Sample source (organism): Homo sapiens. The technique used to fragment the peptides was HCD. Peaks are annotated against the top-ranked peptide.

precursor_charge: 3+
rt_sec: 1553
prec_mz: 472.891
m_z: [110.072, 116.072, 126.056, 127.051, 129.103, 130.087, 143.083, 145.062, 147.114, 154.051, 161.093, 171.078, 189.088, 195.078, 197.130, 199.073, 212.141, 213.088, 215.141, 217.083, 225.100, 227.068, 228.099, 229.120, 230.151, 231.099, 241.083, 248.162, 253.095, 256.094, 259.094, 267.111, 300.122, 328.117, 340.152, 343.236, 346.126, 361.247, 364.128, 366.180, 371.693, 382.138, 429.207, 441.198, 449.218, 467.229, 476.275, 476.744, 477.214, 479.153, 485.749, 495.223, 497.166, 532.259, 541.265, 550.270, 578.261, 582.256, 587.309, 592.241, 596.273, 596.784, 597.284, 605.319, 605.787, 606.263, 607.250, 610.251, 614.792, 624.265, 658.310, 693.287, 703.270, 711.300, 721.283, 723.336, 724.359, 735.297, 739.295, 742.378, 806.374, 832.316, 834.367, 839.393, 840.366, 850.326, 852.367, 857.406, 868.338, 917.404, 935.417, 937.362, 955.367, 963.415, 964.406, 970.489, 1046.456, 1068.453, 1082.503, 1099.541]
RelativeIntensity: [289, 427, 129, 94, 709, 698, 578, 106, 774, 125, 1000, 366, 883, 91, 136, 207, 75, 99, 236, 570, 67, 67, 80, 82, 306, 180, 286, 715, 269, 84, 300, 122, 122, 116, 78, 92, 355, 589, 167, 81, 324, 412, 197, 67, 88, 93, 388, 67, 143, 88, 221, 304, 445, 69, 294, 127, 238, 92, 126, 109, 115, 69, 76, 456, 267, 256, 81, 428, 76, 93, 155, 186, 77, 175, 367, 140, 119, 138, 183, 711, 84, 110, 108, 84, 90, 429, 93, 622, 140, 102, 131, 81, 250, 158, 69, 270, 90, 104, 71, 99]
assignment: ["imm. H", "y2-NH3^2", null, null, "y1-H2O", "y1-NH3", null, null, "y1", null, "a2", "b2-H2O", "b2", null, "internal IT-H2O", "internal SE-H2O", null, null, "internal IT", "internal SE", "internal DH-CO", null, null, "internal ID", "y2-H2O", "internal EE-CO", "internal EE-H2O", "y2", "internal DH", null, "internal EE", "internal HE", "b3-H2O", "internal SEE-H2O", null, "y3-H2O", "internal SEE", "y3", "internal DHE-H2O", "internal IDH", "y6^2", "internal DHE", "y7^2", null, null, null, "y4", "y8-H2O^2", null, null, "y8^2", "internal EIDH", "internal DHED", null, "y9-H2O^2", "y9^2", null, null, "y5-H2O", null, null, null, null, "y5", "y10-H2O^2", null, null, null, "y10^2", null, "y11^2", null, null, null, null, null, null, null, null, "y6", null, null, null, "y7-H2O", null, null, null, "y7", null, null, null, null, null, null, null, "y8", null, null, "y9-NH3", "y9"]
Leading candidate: TSEEIDHEDITK, 99%
PTMs: none
Elemental formula: C58H93N15O26
Theoretical neutral mass: 1415.6416 Da
Matched intensity: 69%
Organism: Homo sapiens
Residues the ladder does not order: none